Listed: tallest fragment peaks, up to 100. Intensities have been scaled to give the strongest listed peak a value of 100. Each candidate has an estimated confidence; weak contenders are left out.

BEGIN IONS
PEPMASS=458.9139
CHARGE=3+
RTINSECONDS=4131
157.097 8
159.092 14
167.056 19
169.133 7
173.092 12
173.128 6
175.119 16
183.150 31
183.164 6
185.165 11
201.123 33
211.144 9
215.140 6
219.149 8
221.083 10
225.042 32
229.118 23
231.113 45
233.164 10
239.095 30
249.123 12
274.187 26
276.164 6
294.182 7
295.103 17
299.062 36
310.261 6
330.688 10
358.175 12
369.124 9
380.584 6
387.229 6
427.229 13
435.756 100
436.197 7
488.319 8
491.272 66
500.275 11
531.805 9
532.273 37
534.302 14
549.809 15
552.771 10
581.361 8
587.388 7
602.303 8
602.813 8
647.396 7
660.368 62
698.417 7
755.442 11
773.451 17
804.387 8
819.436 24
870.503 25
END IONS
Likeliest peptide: EFVEPIKEEVR (prob. 0.99)
Calculated monoisotopic mass: 1373.7191 Da
Error: +0.6 ppm
From protein: Dihydroxy-acid dehydratase (ilvD, O67009)
Protein positions: 54-64
Species: Aquifex aeolicus
Order taken from the database: E1-F2
Labelled peaks: 435.756 (y7^2), 491.272 (y8-18^2), 660.368 (y5), 532.273 (y4), 201.123 (internal-VE-28), 183.150 (internal-PI-28), 274.187 (y2), 870.503 (y7), 229.118 (internal-VE), 773.451 (y6), 175.119 (y1), 549.809 (y9^2), 249.123 (a2), 358.175 (b3-18), 500.275 (y8^2), 755.442 (y6-18), 330.688 (y5^2), 211.144 (internal-PI), 387.229 (y6^2)

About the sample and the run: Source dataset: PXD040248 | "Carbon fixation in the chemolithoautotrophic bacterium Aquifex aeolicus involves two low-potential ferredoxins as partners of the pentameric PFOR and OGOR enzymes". Biological source: Aquifex aeolicus. Experimental condition: strain: VF5; material: cells; medium: SME mineral medium with H2/CO2 and thiosulfate; time: late exponential phase; extract: soluble fraction. Enzymatic digestion was performed using trypsin. Mass spectrometer: Q Exactive. Fragmentation method: HCD.